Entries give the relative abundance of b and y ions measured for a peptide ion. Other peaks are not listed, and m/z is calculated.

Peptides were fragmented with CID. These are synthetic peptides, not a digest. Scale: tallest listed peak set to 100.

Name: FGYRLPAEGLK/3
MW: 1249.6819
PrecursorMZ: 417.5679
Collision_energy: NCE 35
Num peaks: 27
130.602 1 y2^2+
147.113 1 y1
159.113 1 y3^2+
205.097 5 b2
223.634 1 y4^2+
259.153 1 y5^2+
260.197 1 y2
262.634 1 b4^2+
307.679 9 y6^2+
317.218 3 y3
364.221 1 y7^2+
368.160 5 b3
446.261 4 y4
467.743 1 b8^2+
496.253 1 b9^2+
517.298 4 y5
523.803 28 y9^2+
524.262 31 b4
552.795 100 b10^2+
614.351 7 y6
637.346 4 b5
727.435 1 y7
734.398 1 b6
805.436 1 b7
883.536 1 y8
934.478 1 b8
991.500 1 b9

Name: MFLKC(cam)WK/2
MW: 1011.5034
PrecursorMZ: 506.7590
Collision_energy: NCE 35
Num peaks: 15
147.113 1 y1
279.116 32 b2
311.163 1 y4^2+
333.192 5 y2
367.705 12 y5^2+
392.200 11 b3
433.706 1 b6^2+
441.239 41 y6^2+
493.223 27 y3
520.295 1 b4
621.318 38 y4
680.326 4 b5
734.402 100 y5
866.405 10 b6
881.470 27 y6

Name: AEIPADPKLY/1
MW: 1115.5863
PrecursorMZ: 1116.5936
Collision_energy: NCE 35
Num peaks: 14
314.171 1 b3
411.224 1 b4
423.260 2 y3
482.261 1 b5
520.313 100 y4
597.288 5 b6
635.340 2 y5
694.341 1 b7
706.377 1 y6
803.430 34 y7
822.436 3 b8
916.514 25 y8
935.520 33 b9
1045.556 1 y9

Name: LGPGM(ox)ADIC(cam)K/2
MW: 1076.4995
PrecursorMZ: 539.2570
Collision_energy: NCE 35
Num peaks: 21
171.113 1 b2
268.166 1 b3
303.649 1 y5^2+
307.143 4 y2
325.187 1 b4
377.167 1 y6^2+
405.678 1 y7^2+
420.228 7 y3
454.204 100 y8^2+
472.222 2 b5
482.715 23 y9^2+
535.254 1 y4
543.260 1 b6
606.292 5 y5
658.286 4 b7
753.327 3 y6
771.371 2 b8
810.348 3 y7
907.401 3 y8
931.401 3 b9
964.423 2 y9

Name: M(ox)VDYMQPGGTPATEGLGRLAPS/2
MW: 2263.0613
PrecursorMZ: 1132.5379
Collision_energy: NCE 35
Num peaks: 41
362.138 3 b3
387.224 2 y4
525.201 7 b4
536.293 1 y11^2+
543.325 2 y5
600.346 8 y6
635.344 1 y13^2+
656.242 11 b5
663.854 1 y14^2+
692.365 2 y15^2+
713.430 3 y7
740.891 4 y16^2+
770.452 11 y8
784.300 26 b6
804.921 2 y17^2+
870.441 3 y18^2+
899.495 8 y9
938.375 4 b8
939.430 4 b18^2+
951.973 5 y19^2+
995.972 23 b19^2+
1000.542 14 y10
1059.020 5 y21^2+
1071.579 5 y11
1096.444 29 b10
1168.632 45 y12
1193.497 1 b11
1264.534 3 b12
1269.680 6 y13
1326.701 5 y14
1365.581 3 b13
1383.723 4 y15
1480.775 100 y16
1494.624 4 b14
1551.645 2 b15
1608.834 11 y17
1664.729 5 b16
1721.751 2 b17
1739.875 3 y18
1877.852 2 b18
1990.936 2 b19

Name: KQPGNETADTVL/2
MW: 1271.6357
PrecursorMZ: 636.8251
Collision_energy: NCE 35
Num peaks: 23
231.170 4 y2
257.161 5 b2
332.218 1 y3
354.214 1 b3
411.235 1 b4
447.245 1 y4
471.220 1 b9^2+
518.282 1 y5
521.744 16 b10^2+
525.278 2 b5
571.278 100 b11^2+
619.330 9 y6
654.321 5 b6
748.372 1 y7
755.368 2 b7
826.405 6 b8
862.415 1 y8
919.437 1 y9
941.432 6 b9
1016.490 35 y10
1042.480 11 b10
1141.548 3 b11
1144.548 1 y11

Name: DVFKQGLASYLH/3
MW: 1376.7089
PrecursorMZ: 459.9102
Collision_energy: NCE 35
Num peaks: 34
156.077 1 y1
215.103 10 b2
260.132 1 y4^2+
269.161 1 y2
295.650 4 y5^2+
309.666 1 b5^2+
338.177 1 b6^2+
352.192 1 y6^2+
362.171 1 b3
380.703 9 y7^2+
394.719 5 b7^2+
430.237 5 b8^2+
432.224 3 y3
444.732 1 y8^2+
473.753 1 b9^2+
490.266 1 b4
508.780 2 y9^2+
519.256 8 y4
555.285 1 b10^2+
582.314 100 y10^2+
590.293 11 y5
618.325 1 b5
631.848 1 y11^2+
675.346 2 b6
703.377 1 y6
760.399 1 y7
788.430 3 b7
859.467 1 b8
888.457 1 y8
946.499 1 b9
1016.552 1 y9
1109.563 1 b10
1163.621 1 y10
1222.647 1 b11

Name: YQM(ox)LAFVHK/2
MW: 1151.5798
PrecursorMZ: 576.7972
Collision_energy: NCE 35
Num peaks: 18
284.172 12 y2
292.129 41 b2
301.176 2 y5^2+
383.240 10 y3
431.236 5 y7^2+
439.165 26 b3
495.266 16 y8^2+
503.744 25 b8^2+
530.309 33 y4
552.249 10 b4
601.346 30 y5
623.286 11 b5
714.430 40 y6
770.354 7 b6
861.465 100 y7
869.423 12 b7
989.524 1 y8
1006.482 20 b8

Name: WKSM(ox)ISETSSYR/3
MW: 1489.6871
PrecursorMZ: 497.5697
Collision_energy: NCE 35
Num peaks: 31
158.094 4 b2^2+
175.119 9 y1
213.111 4 y3^2+
256.627 3 y4^2+
275.128 3 b4^2+
307.151 23 y5^2+
315.182 10 b2
331.670 26 b5^2+
338.182 20 y2
371.672 4 y6^2+
375.186 46 b6^2+
402.214 3 b3
415.188 27 y7^2+
425.214 72 y3
439.707 88 b7^2+
471.730 22 y8^2+
490.231 35 b8^2+
512.246 88 y4
533.747 14 b9^2+
545.248 3 y9^2+
549.249 12 b4
577.263 12 b10^2+
588.764 16 y10^2+
613.294 100 y5
658.795 13 b11^2+
662.333 31 b5
742.337 60 y6
749.365 13 b6
829.369 18 y7
878.408 16 b7
979.455 1 b8

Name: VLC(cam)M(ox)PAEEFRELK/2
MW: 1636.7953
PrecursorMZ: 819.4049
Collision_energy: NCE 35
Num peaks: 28
260.197 5 y2
373.190 15 b3
389.239 1 y3
411.229 1 y6^2+
511.269 1 y8^2+
520.226 8 b4
545.341 9 y4
559.796 7 y9^2+
617.279 1 b5
625.289 2 b10^2+
633.313 8 y10^2+
688.316 4 b6
689.810 16 b11^2+
692.409 21 y5
713.329 48 y11^2+
746.352 5 b12^2+
769.871 18 y12^2+
821.452 3 y6
946.401 4 b8
950.494 12 y7
1021.531 6 y8
1093.469 2 b9
1118.584 100 y9
1249.570 4 b10
1265.620 12 y10
1378.613 16 b11
1425.650 4 y11
1491.697 10 b12

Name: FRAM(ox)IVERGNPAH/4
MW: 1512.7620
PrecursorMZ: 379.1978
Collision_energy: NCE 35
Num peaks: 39
152.592 1 b2^2+
156.077 12 y1
162.587 1 y3^2+
188.111 1 b3^2+
217.782 1 y6^3+
227.114 1 y2
248.119 1 y5^2+
261.628 18 b4^2+
293.819 9 y8^3+
304.177 43 b2
318.170 15 b5^2+
324.167 2 y3
326.170 3 y6^2+
331.514 7 y9^3+
340.520 1 b8^3+
359.527 2 b9^3+
367.705 21 b6^2+
375.214 1 b3
390.691 100 y7^2+
397.541 3 b10^3+
404.205 27 y11^3+
429.892 1 b11^3+
432.226 1 b7^2+
438.210 1 y4
440.225 96 y8^2+
453.571 1 b12^3+
456.238 19 y12^3+
495.231 1 y5
496.767 28 y9^2+
510.276 1 b8^2+
522.249 23 b4
570.285 1 y10^2+
595.809 8 b10^2+
605.803 3 y11^2+
635.333 22 b5
644.335 1 b11^2+
651.332 1 y6
679.854 1 b12^2+
734.402 1 b6

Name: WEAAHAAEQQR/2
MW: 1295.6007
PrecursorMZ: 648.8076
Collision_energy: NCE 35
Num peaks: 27
298.135 1 b5^2+
303.178 3 y2
316.129 13 b2
316.162 13 y5^2+
369.172 1 b7^2+
387.166 17 b3
420.210 28 y7^2+
431.236 20 y3
433.693 1 b8^2+
455.728 10 y8^2+
458.203 7 b4
491.247 53 y9^2+
497.723 1 b9^2+
555.768 16 y10^2+
560.279 23 y4
595.262 33 b5
631.316 100 y5
666.299 25 b6
702.353 81 y6
737.337 11 b7
839.412 66 y7
866.379 14 b8
910.449 25 y8
981.486 27 y9
994.438 4 b9
1110.529 1 y10
1122.496 4 b10

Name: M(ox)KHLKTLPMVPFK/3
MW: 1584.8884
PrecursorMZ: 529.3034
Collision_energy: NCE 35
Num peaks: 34
196.121 1 y3^2+
207.102 2 b3^2+
276.138 8 b2
294.181 4 y2
311.175 4 y5^2+
327.691 21 b5^2+
359.701 40 y6^2+
378.215 6 b6^2+
391.234 18 y3
413.197 16 b3
416.243 19 y7^2+
434.757 85 b7^2+
483.284 15 b8^2+
490.302 11 y4
526.281 1 b4
548.804 3 b9^2+
587.357 6 y10^2+
598.338 13 b10^2+
621.343 9 y5
646.865 10 b11^2+
654.376 13 b5
655.886 19 y11^2+
718.396 100 y6
720.399 25 b12^2+
755.423 3 b6
831.480 30 y7
868.507 14 b7
932.527 10 y8
965.560 1 b8
1060.622 1 y9
1096.601 1 b9
1173.706 1 y10
1195.669 1 b10
1310.765 1 y11

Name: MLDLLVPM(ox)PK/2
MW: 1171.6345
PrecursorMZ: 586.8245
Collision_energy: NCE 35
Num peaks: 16
244.166 6 y2
245.132 10 b2
360.159 26 b3
391.201 7 y3
464.762 1 y8^2+
473.243 37 b4
488.254 100 y4
521.304 1 y9^2+
685.395 68 b6
700.406 50 y6
782.448 2 b7
813.490 9 y7
928.517 30 y8
929.483 18 b8
1026.536 1 b9
1041.601 2 y9